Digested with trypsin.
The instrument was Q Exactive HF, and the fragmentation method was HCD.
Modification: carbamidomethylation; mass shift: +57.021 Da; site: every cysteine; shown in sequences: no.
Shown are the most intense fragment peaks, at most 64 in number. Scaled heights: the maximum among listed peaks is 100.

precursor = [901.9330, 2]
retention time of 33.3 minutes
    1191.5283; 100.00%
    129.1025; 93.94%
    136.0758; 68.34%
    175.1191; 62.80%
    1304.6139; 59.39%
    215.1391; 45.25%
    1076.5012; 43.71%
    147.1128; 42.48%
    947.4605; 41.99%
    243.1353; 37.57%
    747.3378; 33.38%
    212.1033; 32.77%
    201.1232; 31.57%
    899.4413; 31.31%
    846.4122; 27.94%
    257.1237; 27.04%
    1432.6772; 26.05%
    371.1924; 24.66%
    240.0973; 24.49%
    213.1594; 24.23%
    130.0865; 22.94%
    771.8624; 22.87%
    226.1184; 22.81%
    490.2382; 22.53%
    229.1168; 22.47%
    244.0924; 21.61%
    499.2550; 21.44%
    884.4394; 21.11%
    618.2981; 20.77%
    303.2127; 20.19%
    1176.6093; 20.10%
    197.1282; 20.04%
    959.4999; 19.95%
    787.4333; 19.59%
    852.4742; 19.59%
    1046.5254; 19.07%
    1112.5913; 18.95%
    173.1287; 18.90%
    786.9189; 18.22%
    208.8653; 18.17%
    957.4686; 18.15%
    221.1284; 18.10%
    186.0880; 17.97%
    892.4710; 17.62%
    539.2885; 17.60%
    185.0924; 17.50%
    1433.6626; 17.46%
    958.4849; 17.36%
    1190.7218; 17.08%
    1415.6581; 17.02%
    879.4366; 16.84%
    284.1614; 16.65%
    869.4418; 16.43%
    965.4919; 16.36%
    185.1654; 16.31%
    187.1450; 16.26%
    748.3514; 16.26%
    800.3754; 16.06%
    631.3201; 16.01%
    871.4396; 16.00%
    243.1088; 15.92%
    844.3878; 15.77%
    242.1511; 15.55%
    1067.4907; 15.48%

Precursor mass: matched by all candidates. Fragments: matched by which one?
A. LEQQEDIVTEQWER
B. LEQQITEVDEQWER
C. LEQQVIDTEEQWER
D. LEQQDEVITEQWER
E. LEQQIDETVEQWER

E
Totals of matched b and y ions: 10 for A, 10 for B, 9 for C, 9 for D and 14 for E.

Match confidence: 99%
Ions assigned: 175.1191 [y1+], 215.1391 [a2+], 243.1353 [b2+], 371.1924 [b3+], 490.2382 [y3+], 499.2550 [b4+], 618.2981 [y4+], 747.3378 [y5+], 771.8624 [y12-H2O++], 846.4122 [y6+], 947.4605 [y7+], 957.4686 [b8+], 1076.5012 [y8+], 1191.5283 [y9+], 1304.6139 [y10+], 1415.6581 [y11-NH3+], 1432.6772 [y11+]